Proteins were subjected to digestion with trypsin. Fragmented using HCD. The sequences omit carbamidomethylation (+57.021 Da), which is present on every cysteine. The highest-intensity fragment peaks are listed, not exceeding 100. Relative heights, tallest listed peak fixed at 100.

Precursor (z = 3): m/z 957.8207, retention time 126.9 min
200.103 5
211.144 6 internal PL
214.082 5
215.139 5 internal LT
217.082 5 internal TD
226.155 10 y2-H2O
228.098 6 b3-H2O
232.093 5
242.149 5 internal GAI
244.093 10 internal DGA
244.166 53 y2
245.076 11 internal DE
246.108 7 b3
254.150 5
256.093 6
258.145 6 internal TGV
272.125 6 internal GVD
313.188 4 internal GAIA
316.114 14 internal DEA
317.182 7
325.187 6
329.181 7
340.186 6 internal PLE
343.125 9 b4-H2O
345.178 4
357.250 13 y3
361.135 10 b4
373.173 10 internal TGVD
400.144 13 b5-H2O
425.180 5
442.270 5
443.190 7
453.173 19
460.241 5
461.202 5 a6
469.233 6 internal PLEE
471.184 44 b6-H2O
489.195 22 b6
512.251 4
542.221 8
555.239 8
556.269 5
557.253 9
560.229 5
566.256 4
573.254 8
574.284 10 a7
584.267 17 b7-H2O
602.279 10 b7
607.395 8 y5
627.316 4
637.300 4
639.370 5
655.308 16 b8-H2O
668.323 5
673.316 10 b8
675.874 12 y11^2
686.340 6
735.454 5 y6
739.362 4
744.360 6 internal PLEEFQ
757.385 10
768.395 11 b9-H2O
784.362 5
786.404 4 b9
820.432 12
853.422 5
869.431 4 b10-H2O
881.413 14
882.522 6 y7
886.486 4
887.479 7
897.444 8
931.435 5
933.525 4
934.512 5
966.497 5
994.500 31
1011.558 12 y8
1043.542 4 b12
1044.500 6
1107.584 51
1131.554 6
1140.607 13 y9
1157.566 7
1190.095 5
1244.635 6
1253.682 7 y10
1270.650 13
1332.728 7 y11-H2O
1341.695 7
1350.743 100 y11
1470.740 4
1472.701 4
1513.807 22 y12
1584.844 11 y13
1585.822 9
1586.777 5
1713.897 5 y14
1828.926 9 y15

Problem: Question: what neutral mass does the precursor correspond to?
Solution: The value is 2870.440 Da, the product of (m/z − 1.00728) and 3.

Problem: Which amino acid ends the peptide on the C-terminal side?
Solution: Lysine, written K.

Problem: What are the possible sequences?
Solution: SGTDGAIALTGVDEAYPLEEFQHLLPK
Conf.: very strong

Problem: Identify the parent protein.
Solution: Xaa-Pro aminopeptidase 3 (Xpnpep3, B7ZMP1), residues 168 to 194.